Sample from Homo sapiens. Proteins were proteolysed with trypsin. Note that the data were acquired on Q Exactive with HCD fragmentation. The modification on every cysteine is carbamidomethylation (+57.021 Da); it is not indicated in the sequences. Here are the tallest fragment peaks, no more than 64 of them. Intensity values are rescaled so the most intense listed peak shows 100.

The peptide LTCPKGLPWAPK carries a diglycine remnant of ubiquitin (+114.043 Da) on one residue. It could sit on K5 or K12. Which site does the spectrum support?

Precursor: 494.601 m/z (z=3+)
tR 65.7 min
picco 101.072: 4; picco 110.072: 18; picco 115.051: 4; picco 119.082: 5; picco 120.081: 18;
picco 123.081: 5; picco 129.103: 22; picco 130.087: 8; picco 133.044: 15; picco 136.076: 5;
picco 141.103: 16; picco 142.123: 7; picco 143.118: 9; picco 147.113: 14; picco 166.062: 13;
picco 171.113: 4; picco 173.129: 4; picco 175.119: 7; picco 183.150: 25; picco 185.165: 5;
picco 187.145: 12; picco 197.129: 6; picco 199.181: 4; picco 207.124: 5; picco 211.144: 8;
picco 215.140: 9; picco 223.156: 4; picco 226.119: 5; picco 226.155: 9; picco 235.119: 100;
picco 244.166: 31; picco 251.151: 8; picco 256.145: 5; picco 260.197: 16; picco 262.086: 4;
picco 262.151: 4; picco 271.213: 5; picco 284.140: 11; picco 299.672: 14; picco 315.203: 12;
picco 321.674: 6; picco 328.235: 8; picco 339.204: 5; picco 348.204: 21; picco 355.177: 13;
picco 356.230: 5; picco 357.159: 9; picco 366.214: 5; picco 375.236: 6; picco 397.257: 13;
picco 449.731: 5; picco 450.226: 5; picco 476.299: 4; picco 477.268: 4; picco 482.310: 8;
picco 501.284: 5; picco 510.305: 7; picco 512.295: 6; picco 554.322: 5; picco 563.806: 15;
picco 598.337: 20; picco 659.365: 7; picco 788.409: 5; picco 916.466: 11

K5 carries the modification: LTCPK(+114.04)GLPWAPK. What is seen for y1 at 147.113, y2 at 244.166 and y5 at 598.337 fits K5 and does not fit K12.

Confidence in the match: 99%
Fragment matches:
244.166 → y2
129.103 → y1-18
598.337 → y5
133.044 → immonium C(cam)
147.113 → y1
299.672 → y5(2+)
355.177 → PWA internal
187.145 → a2
315.203 → y3
357.159 → b3-18
215.140 → b2
226.155 → y2-18
130.087 → y1-17
510.305 → PK(+114.04)GL internal
197.129 → b2-18
554.322 → y9(2+)
501.284 → y4